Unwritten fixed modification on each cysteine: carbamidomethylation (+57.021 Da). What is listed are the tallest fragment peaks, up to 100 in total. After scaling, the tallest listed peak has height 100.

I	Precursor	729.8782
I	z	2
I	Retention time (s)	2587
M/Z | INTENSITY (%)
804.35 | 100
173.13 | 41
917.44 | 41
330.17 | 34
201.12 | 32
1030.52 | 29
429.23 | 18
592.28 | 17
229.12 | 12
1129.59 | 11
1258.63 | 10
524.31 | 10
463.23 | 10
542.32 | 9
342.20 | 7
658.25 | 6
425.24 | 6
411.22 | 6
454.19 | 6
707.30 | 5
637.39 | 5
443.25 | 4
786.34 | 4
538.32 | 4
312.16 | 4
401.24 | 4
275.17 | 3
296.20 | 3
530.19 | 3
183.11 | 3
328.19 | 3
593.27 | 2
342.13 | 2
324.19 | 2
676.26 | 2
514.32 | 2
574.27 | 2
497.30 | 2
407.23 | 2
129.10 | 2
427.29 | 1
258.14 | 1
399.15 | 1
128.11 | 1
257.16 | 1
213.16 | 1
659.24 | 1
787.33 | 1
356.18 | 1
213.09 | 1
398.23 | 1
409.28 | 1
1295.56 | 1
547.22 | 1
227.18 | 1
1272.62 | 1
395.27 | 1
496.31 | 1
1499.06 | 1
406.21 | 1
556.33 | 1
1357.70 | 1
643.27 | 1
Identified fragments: 129.10: y1-H2O; 173.13: a2; 183.11: b2-H2O; 201.12: b2; 213.09: internal-PD; 213.16: internal-VL; 227.18: internal-LL; 229.12: internal-VE; 257.16: y2-H2O; 258.14: y2-NH3; 275.17: y2; 312.16: b3-H2O; 324.19: internal-EVL-H2O; 328.19: internal-VEV; 330.17: b3; 342.13: internal-PDE; 342.20: internal-EVL; 399.15: internal-PDEG; 401.24: a4; 406.21: y3; 411.22: b4-H2O; 429.23: b4; 463.23: y4; 514.32: a5; 524.31: b5-H2O; 530.19: internal-PDEGM; 542.32: b5; 574.27: y5-H2O; 592.28: y5; 637.39: b6-H2O; 658.25: internal-PDEGMQ; 707.30: y6; 786.34: y7-H2O; 787.33: y7-NH3; 804.35: y7; 917.44: y8; 1030.52: y9; 1129.59: y10; 1258.63: y11; 1357.70: y12
Interpretation: TVEVLLPDEGMQK
Conf.: 0.99
PTMs: none
Molecular formula: C63H107N15O22S
Protein: SEC14-like protein 3 (SEC14L3, Q9UDX4)
Position in protein: 380-392
Taxon: Homo sapiens
Observed mass: 1457.742 Da
Order taken from the database: Q12-K13

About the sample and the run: Organism: Homo sapiens. Fragment ions were generated by HCD.